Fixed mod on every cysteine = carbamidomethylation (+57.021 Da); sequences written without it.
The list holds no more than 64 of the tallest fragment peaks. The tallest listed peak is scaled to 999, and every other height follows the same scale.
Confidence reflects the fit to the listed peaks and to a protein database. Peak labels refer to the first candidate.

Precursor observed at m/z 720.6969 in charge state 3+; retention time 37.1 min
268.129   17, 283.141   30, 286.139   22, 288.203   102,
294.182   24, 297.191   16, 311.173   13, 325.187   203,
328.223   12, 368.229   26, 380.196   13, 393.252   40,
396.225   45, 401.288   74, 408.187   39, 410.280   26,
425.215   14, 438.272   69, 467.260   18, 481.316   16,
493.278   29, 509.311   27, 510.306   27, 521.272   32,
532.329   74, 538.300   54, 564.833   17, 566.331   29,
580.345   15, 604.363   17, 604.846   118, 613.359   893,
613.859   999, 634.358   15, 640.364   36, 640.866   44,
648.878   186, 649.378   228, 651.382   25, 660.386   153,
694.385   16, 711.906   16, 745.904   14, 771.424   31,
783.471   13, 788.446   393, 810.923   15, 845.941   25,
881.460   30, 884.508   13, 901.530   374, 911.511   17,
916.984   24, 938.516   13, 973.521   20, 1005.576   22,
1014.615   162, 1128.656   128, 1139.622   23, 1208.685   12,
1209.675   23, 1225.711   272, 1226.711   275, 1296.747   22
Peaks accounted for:
y2 +FK 294.182
y3 +V 393.252
y10 1005.576
y12 +GF 1209.675
b3 +VDA 286.139
b3-H2O 268.129
Interpretation: VDAVMSNSFGFGGTNAVLVFK
Confidence: 0.90
Elemental formula: C98H150N24O29S; Calculated monoisotopic mass: 2159.0721 Da; Error: -1.5 ppm; Explained intensity: 3%; Bonds covered: 5 of 20; Protein: 3-oxoacyl-[acyl-carrier-protein] synthase 2 (fabF, Q1D343); Protein's organism: Myxococcus xanthus; Precursor neutral mass: 2159.069 Da
Apparently also in the isolation window: AAAPNLLQQMLLR [z=2] - y2 288.203, b4 311.173, y3 401.288, b5 425.215, y4 532.329, b6 538.300, b7 651.382, y5 660.386, y6 788.446, y7 901.530, y8 1014.615, y9 1128.656, y10 1225.711, y11 1296.747

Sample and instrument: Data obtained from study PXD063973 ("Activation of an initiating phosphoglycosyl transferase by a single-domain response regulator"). Organism of origin: Myxococcus xanthus DK 1622. Recorded for this sample: strain: DK1622 background; material: cells. Enzyme: trypsin. Acquisition details: instrument Orbitrap Exploris 480, fragmentation HCD.